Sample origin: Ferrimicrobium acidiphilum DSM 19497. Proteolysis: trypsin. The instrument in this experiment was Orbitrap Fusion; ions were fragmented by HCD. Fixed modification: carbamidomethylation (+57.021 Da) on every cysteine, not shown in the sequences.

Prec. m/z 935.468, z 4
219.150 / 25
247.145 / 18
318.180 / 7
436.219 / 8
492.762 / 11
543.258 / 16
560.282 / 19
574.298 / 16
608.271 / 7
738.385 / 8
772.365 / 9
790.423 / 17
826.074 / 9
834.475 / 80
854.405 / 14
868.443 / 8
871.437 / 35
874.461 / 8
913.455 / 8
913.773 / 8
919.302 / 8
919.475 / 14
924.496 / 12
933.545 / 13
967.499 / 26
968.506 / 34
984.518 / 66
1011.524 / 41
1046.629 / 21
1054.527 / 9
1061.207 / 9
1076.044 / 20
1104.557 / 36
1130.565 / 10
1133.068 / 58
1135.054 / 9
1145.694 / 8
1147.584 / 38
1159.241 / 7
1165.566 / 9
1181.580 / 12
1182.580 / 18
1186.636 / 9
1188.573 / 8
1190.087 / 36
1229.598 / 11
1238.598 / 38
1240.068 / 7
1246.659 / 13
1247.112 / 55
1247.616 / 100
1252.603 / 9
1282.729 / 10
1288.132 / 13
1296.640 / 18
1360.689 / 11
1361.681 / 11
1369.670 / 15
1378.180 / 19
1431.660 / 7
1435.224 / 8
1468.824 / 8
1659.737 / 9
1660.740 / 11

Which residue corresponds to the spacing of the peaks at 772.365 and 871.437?
Spacing 99.072 -> valine (V), residue mass 99.068.

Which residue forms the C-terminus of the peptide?
Lysine, symbol K.

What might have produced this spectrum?
FVAGNAPDVIYVNNGGESSTFMADHVLVPLNSYIK
Confidence in the match: 0.99
Other possibilities: none close

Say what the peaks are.
834.475: y7+; 933.545: y8+; 1046.629: y9+; 1145.694: y10+; 1468.824: y13+; 924.496: y16++; 1011.524: y18++; 1076.044: y19++; 1104.557: y20++; 1133.068: y21++; 1190.087: y22++; 1247.112: y23++; 1296.640: y24++; 1378.180: y25++; 247.145: b2+; 318.180: b3+; 560.282: b6+; 772.365: b8+; 871.437: b9+; 984.518: b10+; 1147.584: b11+; 1246.659: b12+; 1360.689: b13+; 1181.580: y22-NH3++; 1238.598: y23-NH3++; 1288.132: y24-NH3++; 1369.670: y25-NH3++; 543.258: b6-NH3+; 854.405: b9-NH3+; 967.499: b10-NH3+; 1130.565: b11-NH3+; 219.150: a2+; 1247.616: y23++ isotope; 1361.681: b13+ isotope

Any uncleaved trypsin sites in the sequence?
Missed sites: 0.

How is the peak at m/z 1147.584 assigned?
The identity of the m/z 1147.584 peak is b11+: the first 11 residues (FVAGNAPDVIY), charge 1+.

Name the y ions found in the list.
y7, y8, y9, y10, y13, y16, y18, y19, y20, y21, y22, y23, y24 and y25.

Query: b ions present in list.
b2, b3, b6, b8, b9, b10, b11, b12 and b13.